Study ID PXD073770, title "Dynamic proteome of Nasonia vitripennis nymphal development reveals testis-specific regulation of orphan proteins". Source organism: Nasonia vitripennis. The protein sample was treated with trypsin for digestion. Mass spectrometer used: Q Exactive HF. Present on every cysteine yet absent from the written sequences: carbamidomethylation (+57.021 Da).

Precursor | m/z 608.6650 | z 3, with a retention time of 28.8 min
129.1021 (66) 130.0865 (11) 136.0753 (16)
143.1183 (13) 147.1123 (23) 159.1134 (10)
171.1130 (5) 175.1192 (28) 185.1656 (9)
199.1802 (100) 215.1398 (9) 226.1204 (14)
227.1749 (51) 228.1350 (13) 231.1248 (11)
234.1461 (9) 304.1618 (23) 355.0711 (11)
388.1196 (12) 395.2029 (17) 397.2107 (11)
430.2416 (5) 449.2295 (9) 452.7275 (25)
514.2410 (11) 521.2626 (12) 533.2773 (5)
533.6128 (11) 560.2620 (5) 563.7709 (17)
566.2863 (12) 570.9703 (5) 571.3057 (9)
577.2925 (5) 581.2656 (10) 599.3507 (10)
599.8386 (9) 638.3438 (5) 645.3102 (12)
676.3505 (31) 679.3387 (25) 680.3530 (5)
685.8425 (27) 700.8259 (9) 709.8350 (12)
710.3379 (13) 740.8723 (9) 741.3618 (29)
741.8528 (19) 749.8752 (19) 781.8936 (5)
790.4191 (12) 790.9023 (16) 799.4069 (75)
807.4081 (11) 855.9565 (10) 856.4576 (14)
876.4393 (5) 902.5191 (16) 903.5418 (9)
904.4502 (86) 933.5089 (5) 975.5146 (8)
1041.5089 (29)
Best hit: IIVQSNKHPQFVEER (0.99)
Modifications: none
Error: +2.3 ppm
Explained intensity: 59%
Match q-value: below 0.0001
Residues the ladder does not order: S5-K7, F11-E13
Fragment annotation:
129.1021 (66)(?) 130.0865 (11)(?) 136.0753 (16)(?)
143.1183 (13)(?) 147.1123 (23)(?) 159.1134 (10)(?)
171.1130 (5)(?) 175.1192 (28)(y(1)) 185.1656 (9)(?)
199.1802 (100)(a(2)) 215.1398 (9)(?) 226.1204 (14)(internal-PQ)
227.1749 (51)(b(2)) 228.1350 (13)(internal-VQ) 231.1248 (11)(?)
234.1461 (9)(?) 304.1618 (23)(y(2)) 355.0711 (11)(?)
388.1196 (12)(?) 395.2029 (17)(y(6)-H2O^2) 397.2107 (11)(?)
430.2416 (5)(?) 449.2295 (9)(?) 452.7275 (25)(y(7)^2)
514.2410 (11)(?) 521.2626 (12)(y(8)^2) 533.2773 (5)(y(13)^3)
533.6128 (11)(?) 560.2620 (5)(?) 563.7709 (17)(?)
566.2863 (12)(?) 570.9703 (5)(y(14)^3) 571.3057 (9)(y(14)^3 iso1)
577.2925 (5)(?) 581.2656 (10)(?) 599.3507 (10)(?)
599.8386 (9)(?) 638.3438 (5)(b(6)-NH3) 645.3102 (12)(?)
676.3505 (31)(?) 679.3387 (25)(y(5)) 680.3530 (5)(?)
685.8425 (27)(y(11)^2) 700.8259 (9)(?) 709.8350 (12)(?)
710.3379 (13)(?) 740.8723 (9)(y(12)-H2O^2) 741.3618 (29)(y(12)-NH3^2)
741.8528 (19)(?) 749.8752 (19)(y(12)^2) 781.8936 (5)(?)
790.4191 (12)(?) 790.9023 (16)(y(13)-NH3^2) 799.4069 (75)(y(13)^2)
807.4081 (11)(y(6)) 855.9565 (10)(y(14)^2) 856.4576 (14)(y(14)^2 iso1)
876.4393 (5)(?) 902.5191 (16)(b(8)-H2O) 903.5418 (9)(?)
904.4502 (86)(y(7)) 933.5089 (5)(?) 975.5146 (8)(?)
1041.5089 (29)(y(8))